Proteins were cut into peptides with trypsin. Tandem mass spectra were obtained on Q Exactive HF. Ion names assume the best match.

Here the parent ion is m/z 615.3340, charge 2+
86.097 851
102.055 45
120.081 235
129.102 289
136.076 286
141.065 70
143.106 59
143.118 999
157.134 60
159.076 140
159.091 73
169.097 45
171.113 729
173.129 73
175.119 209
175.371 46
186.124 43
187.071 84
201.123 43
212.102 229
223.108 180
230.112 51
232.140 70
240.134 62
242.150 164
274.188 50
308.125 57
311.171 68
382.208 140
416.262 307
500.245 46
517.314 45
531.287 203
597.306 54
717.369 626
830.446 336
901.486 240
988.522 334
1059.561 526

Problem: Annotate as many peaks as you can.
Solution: y1 +R at 175.119, y2 +G at 232.140, y4 +AI at 416.262, y5 +D at 531.287, y6 +W at 717.369, y7 +I at 830.446, y8 +A at 901.486, y9 +S at 988.522, y10 +A at 1059.561, b2 +AV at 171.113, b3 +A at 242.150, b4-H2O at 311.171, b5-H2O at 382.208, a2 at 143.118, int(AS-H2O) at 141.065, int(AS) at 159.076, int(DA) at 187.071, int(ASA-H2O) at 212.102, int(ASA) at 230.112, L/I immonium at 86.097, W immonium at 159.091

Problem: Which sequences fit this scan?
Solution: AVASAIWDAIGR
Chance of being right: 99%
Runners-up: none in contention

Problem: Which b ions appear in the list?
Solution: b2 and b3.

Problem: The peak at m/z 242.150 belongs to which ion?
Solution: m/z 242.150, ion b3, the first 3 residues (AVA), charge 1+.

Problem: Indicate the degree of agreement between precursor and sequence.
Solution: The calculated value is m/z 615.3355, and the resulting error is -2.4 ppm.